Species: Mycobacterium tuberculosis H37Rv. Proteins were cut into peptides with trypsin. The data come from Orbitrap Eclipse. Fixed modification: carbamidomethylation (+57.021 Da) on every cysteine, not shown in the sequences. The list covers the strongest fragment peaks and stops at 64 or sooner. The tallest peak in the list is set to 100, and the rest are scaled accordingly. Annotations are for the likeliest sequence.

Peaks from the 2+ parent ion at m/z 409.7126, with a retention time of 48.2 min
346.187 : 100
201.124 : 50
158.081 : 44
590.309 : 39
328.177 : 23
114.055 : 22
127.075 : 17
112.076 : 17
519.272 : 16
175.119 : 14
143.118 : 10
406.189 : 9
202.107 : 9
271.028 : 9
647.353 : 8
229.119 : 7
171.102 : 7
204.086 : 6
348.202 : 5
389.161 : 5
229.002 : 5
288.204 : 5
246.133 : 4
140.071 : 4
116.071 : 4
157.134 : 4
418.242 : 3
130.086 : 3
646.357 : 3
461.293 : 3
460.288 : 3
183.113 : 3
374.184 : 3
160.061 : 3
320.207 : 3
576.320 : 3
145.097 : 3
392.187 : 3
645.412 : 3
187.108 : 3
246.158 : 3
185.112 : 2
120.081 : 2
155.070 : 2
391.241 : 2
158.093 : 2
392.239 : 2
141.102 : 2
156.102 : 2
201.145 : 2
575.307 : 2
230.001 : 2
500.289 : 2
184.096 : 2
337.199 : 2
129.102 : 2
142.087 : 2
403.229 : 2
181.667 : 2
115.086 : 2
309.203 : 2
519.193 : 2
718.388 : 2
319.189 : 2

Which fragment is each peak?
201.124 a2, 590.309 y5, 519.272 y4, 175.119 y1, 406.189 y3, 229.119 b2, 389.161 y3-NH3, 246.158 y2, 158.093 y1-NH3

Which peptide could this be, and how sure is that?
DLALCAR (99%)